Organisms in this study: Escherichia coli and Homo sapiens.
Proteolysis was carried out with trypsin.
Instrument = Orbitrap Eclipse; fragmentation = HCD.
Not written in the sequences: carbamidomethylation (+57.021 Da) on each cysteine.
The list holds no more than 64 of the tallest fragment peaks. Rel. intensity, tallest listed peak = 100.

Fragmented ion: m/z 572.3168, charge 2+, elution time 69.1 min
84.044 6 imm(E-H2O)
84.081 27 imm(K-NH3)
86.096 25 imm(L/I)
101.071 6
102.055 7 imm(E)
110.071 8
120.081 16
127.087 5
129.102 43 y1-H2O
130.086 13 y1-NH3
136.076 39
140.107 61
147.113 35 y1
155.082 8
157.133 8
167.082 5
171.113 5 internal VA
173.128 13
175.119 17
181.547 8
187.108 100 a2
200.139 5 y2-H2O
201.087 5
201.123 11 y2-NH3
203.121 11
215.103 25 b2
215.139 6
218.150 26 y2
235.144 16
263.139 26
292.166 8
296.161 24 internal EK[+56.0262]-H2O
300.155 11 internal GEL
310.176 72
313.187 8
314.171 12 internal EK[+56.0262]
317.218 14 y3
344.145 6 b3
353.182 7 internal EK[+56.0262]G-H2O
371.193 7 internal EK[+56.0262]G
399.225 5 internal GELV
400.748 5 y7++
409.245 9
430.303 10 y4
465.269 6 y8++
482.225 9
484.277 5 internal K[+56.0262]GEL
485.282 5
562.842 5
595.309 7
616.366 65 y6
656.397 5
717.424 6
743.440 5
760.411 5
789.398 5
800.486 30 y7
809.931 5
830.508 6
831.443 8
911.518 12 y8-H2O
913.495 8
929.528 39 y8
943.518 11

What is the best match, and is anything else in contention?
DVEK[+56.0262]GELVAK (fairly confident)